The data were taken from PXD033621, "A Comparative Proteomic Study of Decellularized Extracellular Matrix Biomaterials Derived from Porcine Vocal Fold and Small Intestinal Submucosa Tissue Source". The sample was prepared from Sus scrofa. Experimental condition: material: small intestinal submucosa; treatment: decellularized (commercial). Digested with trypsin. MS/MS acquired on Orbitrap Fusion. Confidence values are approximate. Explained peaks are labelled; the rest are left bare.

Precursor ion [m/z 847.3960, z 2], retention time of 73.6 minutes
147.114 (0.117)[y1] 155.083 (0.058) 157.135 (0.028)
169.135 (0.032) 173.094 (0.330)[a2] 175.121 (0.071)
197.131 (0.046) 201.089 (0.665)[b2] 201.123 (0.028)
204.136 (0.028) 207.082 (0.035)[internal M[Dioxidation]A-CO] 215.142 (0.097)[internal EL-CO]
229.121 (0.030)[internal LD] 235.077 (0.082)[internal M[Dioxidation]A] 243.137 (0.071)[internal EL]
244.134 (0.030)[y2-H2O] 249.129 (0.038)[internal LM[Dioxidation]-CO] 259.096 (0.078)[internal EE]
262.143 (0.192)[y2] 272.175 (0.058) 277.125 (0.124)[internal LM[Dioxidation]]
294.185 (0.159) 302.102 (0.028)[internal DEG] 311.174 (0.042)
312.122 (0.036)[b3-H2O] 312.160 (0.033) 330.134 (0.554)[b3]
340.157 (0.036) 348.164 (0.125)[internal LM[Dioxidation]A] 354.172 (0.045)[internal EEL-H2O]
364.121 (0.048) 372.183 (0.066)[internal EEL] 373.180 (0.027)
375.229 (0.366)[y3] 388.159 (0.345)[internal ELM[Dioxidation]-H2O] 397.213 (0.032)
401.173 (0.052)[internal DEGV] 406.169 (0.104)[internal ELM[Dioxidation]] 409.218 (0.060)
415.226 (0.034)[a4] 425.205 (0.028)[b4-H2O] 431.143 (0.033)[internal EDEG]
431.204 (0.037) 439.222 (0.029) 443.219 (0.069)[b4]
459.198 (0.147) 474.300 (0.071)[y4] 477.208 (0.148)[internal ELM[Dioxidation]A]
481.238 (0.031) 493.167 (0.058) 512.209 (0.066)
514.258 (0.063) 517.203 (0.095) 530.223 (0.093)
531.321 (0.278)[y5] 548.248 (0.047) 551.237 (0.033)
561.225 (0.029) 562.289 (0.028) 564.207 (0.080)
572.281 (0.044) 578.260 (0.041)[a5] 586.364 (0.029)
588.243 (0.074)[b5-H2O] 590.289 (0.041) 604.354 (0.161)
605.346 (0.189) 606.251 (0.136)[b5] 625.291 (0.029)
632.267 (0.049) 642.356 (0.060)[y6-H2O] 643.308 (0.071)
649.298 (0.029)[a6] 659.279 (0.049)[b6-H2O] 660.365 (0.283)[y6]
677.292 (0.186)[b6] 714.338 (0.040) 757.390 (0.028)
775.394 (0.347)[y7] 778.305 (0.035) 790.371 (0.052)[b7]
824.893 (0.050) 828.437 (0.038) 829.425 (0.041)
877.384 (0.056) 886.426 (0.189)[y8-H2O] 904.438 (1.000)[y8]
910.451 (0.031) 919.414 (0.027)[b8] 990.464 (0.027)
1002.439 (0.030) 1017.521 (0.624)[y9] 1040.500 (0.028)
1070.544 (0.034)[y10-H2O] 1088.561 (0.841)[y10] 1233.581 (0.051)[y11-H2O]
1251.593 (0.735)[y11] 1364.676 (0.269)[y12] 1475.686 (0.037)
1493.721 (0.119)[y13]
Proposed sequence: AEELM[Dioxidation]AIEDEGVLDK
Posterior probability: 90%
Precursor error: +0.6 ppm; Explained intensity: 78%; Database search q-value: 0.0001; Precursor neutral mass: 1692.777 Da